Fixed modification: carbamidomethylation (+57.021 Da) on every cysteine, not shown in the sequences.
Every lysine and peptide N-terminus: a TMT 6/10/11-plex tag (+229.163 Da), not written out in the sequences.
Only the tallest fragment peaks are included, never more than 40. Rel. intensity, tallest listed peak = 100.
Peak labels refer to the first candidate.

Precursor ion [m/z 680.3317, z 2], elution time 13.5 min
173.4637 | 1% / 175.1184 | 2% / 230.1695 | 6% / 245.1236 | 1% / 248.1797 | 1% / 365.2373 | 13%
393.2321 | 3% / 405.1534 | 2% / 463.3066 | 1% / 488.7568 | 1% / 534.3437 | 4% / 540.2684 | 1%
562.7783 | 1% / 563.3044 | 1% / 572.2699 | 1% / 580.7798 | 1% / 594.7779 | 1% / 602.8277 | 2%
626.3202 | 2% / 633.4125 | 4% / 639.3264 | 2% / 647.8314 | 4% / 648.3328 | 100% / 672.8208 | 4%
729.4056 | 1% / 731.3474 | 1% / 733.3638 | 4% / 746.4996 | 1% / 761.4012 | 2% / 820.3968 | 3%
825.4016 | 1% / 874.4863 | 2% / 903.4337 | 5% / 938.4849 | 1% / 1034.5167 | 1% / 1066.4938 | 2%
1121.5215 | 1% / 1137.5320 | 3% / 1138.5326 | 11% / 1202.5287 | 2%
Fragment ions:
- y1, 175.12
- y6, 733.36
- y7, 820.40
- b1, 393.23
- b2, 540.27
- b5, 825.40
- b6, 938.48
- y2-NH3, 245.12
- y3-NH3, 405.15
- y8-CH4SO, 903.43
- b3-CH4SO, 563.30
- b5-CH4SO, 761.40
- b6-CH4SO, 874.49
- b7-CH4SO, 1034.52
- a1, 365.24
- parent-CH4SO^2, 648.33
- intact tag, 230.17
Hits:
#1 YM[Oxidation]SPTLCSR | secure
Theoretical neutral mass: 1358.6525 Da | Error: -2.7 ppm | Explained intensity: 73% | Cleavages seen: 6 of 8 | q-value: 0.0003 | Observed mass: 1358.649 Da

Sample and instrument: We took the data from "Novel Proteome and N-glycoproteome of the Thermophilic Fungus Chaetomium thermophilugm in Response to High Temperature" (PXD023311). Sampled organism(s): Thermochaetoides thermophila. The sample: strain: CGMCC 3.17990; material: mycelium; medium: CCM medium; time: 3 days growth; temperature: 30, 50 and 55 °C mixed in one TMT set; fraction: 17. The proteins underwent trypsin digestion. The peptide ions were fragmented by HCD; the mass spectrometer was Q Exactive Plus.